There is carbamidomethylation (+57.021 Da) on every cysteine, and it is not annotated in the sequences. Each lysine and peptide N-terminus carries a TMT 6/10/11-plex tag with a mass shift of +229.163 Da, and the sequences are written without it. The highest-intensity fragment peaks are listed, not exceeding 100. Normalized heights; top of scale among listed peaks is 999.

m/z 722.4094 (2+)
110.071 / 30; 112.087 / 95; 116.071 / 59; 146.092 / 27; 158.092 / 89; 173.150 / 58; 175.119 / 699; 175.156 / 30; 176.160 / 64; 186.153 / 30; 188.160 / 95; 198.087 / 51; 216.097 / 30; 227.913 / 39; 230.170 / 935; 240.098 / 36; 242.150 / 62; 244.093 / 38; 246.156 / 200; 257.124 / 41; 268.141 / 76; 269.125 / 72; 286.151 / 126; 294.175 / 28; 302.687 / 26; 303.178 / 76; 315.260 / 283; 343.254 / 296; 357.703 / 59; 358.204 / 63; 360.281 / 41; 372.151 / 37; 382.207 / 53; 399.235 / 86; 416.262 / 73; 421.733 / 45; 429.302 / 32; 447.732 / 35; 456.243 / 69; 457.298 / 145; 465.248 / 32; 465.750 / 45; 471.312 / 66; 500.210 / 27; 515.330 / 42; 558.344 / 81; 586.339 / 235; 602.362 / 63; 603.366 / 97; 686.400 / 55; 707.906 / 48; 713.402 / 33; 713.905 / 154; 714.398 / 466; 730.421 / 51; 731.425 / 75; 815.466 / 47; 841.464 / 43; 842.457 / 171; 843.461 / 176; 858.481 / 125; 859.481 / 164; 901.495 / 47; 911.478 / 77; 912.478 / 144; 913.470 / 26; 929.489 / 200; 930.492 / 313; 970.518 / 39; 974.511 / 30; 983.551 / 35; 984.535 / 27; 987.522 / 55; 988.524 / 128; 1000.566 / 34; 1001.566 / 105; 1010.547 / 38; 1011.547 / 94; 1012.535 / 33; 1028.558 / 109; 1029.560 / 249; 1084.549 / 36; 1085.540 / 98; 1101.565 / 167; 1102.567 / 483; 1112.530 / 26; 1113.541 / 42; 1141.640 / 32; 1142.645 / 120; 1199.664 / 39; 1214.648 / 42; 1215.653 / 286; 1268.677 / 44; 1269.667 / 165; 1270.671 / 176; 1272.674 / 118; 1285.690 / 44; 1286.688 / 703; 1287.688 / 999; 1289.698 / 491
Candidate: LNEQQSVLQR [0.99]
Mods: only the fixed ones
Formula: C58[13C]4H107N18[15N]O20
Precursor error: -0.1 ppm
Taxon: Homo sapiens
Stretches of unproven order: none
What each peak is: 112.087 = immonium R-NH3; 158.092 = y1-NH3; 175.119 = y1; 230.170 = cleaved tag; 286.151 = y2-NH3; 303.178 = y2; 315.260 = a1; 343.254 = b1; 372.151 = NEQ internal; 399.235 = y3-NH3; 416.262 = y3; 429.302 = a2; 457.298 = b2; 500.210 = NEQQ internal; 515.330 = y4; 558.344 = a3; 586.339 = b3; 602.362 = y5; 686.400 = a4; 713.402 = p-H2O++; 714.398 = b4; 730.421 = y6; 842.457 = b5; 843.461 = b5 iso1; 858.481 = y7; 901.495 = a6; 911.478 = b6-H2O; 929.489 = b6; 987.522 = y8; 1000.566 = a7; 1010.547 = b7-H2O; 1028.558 = b7; 1101.565 = y9; 1141.640 = b8

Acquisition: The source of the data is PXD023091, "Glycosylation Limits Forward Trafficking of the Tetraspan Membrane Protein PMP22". Sample organism: Homo sapiens. The study asks how N-glycosylation and ER quality control factors limit plasma membrane trafficking of PMP22 and its Charcot-Marie-Tooth disease variants. Myc-tagged wild type, glycosylation-deficient N41Q and unstable L16P PMP22 were expressed in HEK293 cells and co-immunoprecipitated with anti-myc beads; interacting proteins were quantified by TMT 6-plex against mock (untagged) controls. The sample: strain: HEK293; material: cell lysate; treatment: anti-myc co-immunoprecipitation (PMP22 bait); extract: anti-myc immunoprecipitate; method: TMT 6-plex, MudPIT LC-MS/MS. Protein digestion was performed with trypsin. The experiment used HCD for fragmentation.